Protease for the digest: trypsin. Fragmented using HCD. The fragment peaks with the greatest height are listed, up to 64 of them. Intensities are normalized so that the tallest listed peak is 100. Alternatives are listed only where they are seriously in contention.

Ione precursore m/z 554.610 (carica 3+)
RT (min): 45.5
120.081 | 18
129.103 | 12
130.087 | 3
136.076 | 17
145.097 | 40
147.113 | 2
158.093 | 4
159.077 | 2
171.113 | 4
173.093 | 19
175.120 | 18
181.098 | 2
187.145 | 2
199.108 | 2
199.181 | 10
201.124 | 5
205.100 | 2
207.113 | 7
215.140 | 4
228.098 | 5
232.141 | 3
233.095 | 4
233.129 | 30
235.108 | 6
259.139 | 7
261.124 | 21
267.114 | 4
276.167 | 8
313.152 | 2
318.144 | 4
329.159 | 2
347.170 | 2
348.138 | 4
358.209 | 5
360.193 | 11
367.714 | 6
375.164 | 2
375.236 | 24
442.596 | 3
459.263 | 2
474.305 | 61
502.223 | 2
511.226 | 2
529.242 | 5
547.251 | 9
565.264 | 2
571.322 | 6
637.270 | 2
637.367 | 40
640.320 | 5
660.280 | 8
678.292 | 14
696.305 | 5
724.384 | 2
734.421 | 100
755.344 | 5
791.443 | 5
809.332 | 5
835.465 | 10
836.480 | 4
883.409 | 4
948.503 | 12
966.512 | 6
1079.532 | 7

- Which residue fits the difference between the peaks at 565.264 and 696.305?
  Gap 131.041: methionine (M), residue mass 131.040.

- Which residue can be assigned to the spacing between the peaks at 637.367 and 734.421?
  For a gap of 97.054, the match is proline (P), with residue mass 97.053.

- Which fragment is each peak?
  120.081 immonium F, 136.076 immonium Y, 145.097 a2, 158.093 y1-17, 159.077 GT internal, 171.113 TP-28 internal, 173.093 b2, 175.120 y1, 181.098 TP-18 internal, 199.108 TP internal, 201.124 VT internal, 205.100 MT-28 internal, 207.113 SF-28 internal, 233.095 MT internal, 233.129 PY-28 internal, 235.108 SF internal, 259.139 y2-17, 261.124 PY internal, 276.167 y2, 313.152 b4-18, 358.209 y3-17, 360.193 PYV internal, 367.714 y6(2+), 375.236 y3, 459.263 PYVV internal, 474.305 y4, 547.251 b6-18, 565.264 b6, 637.367 y5, 678.292 b7-18, 696.305 b7, 734.421 y6, 809.332 b8-18, 835.465 y7, 948.503 y8-18, 966.512 y8, 1079.532 y9-18

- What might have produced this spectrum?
  TAGTSFMMTPYVVTR
Assignment confidence: good
Competing matches: none close

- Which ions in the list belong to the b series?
  b2, b6 and b7.

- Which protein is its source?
  Mitogen-activated protein kinase 8 (MAPK8, P45983), residues 175 to 189; it is shared, with other genes numbering 1.

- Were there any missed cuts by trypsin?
  Zero.